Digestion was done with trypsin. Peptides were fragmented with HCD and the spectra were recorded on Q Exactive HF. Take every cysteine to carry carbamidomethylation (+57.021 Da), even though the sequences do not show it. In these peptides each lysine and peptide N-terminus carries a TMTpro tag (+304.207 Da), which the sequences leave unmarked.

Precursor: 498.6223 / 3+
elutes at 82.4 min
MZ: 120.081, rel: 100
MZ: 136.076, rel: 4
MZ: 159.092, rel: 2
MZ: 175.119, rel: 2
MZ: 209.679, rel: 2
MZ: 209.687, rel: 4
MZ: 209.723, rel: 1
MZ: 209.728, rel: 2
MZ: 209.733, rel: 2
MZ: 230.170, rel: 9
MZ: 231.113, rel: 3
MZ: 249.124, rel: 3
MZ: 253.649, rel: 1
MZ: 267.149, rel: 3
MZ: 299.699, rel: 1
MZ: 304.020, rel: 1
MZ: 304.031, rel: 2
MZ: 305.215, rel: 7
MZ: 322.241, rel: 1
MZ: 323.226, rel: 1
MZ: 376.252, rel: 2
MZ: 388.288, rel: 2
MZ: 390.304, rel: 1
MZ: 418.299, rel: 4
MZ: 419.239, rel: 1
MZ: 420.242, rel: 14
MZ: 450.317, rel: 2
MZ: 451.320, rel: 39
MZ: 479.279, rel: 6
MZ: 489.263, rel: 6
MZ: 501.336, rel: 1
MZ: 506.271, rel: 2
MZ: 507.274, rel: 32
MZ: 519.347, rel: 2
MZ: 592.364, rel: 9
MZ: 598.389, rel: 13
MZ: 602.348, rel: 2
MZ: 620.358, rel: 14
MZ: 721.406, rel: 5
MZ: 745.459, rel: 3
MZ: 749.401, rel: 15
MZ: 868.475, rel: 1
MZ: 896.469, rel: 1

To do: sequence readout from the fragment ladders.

Precursor record: m/z 498.6223 | charge 3+ | neutral mass 1492.845 Da.

y series (read from the C-terminus; start 19.018, water plus a proton):
y1 451.320: +432.302 = K(+304.21)
y2 598.389: +147.069 = F
y3 745.459: +147.070 = F
Difference between MH+ and the last y ion: 748.39 = an unresolved gap

b series, N-terminal end first, starting from the mass of a proton (1.007):
b1 420.242: +419.235 = D with the terminal +304.21
b2 507.274: +87.032 = S
b3 620.358: +113.084 = L/I
b4 749.401: +129.043 = E
b5 896.469: +147.068 = F
Step from the final b ion to the whole peptide (MH+ - H2O): 579.37 = a gap that fits F + K(+304.21) (order open)

DSIEFFK is the matched peptide, and its calculated mass is 1492.842 Da. The masses do not tell L from I, so that choice is not read from the ladders.

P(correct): 99%
Identified fragments:
120.081,F immonium
299.699,y2^2
305.215,intact tag
420.242,b1
451.320,y1
479.279,a2
489.263,b2-H2O
507.274,b2
592.364,a3
598.389,y2
602.348,b3-H2O
620.358,b3
721.406,a4
745.459,y3
749.401,b4
868.475,a5
896.469,b5